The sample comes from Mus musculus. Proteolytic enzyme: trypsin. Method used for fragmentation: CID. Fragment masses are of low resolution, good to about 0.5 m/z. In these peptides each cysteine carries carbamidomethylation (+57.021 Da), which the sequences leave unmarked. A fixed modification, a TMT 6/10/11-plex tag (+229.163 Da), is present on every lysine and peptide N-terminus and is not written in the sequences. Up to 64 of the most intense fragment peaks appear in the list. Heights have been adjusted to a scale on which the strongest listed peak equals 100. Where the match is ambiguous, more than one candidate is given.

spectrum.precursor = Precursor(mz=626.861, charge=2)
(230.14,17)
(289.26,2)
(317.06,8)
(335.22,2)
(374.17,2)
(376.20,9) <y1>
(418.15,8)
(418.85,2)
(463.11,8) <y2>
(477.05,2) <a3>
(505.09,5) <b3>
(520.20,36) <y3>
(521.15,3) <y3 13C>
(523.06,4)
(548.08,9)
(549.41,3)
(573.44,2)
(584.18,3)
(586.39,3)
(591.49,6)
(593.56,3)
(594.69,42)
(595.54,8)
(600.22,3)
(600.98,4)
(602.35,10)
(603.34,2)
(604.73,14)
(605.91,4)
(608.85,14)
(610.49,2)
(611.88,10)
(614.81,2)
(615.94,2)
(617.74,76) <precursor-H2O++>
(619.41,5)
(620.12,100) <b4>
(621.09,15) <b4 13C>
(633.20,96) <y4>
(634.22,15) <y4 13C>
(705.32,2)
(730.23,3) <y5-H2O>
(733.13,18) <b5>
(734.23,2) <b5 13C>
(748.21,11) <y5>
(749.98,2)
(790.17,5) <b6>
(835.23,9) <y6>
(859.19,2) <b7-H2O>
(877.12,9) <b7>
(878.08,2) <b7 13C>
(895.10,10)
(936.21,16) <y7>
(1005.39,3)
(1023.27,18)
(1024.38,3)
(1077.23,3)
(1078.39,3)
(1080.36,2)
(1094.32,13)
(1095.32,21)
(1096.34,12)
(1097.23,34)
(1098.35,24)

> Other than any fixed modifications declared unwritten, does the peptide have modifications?
Nope.

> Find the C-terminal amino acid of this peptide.
Lysine (K).

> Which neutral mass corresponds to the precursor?
The calculation (m/z − 1.00728) × 2 returns 1251.707 Da.

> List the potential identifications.
STSDIGSK
Chance of being right: 99%

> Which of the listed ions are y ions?
y1, y2, y3, y4, y5, y6 and y7.

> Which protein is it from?
RIKEN cDNA D430041D05 gene (D430041D05Rik, A0A2R8VKG2), residues 1907 to 1914 (not unique: other genes encoding it, 1).

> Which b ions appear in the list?
b3, b4, b5, b6 and b7.